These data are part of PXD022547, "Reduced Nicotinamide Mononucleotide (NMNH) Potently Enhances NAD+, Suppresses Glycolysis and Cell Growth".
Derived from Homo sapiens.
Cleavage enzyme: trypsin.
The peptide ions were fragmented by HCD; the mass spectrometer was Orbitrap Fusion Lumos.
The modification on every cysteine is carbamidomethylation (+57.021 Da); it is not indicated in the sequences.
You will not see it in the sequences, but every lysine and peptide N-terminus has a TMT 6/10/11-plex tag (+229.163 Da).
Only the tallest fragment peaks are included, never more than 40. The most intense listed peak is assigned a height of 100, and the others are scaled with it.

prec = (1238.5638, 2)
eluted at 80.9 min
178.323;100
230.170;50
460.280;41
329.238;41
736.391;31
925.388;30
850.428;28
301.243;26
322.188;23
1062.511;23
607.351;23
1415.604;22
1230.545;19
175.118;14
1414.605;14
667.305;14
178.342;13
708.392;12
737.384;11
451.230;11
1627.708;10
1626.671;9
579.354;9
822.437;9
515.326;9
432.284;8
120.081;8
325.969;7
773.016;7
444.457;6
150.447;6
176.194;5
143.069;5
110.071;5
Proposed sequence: VMFENPDFQVDEESEEFR
Chance of being right: 99%
Modifications: only the fixed ones
Monoisotopic mass: 2475.1103 Da
Precursor error: +1.1 ppm
Bond coverage: 11 of 17
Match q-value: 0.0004
Protein match: Nucleolar protein 10 (NOL10, Q9BSC4)
Protein positions: 487-504
Organism: Homo sapiens
Precursor neutral mass: 2475.113 Da
Peaks accounted for: intact tag = 230.170 | b2 = 460.280 | b1 = 329.238 | b4 = 736.391 | y7 = 925.388 | b5 = 850.428 | a1 = 301.243 | y2 = 322.188 | b7 = 1062.511 | b3 = 607.351 | y11 iso1 = 1415.604 | y1 = 175.118 | y11 = 1414.605 | y5 = 667.305 | a4 = 708.392 | y3 = 451.230 | y13 = 1626.671 | a3 = 579.354 | a5 = 822.437 | a2 = 432.284 | immonium F = 120.081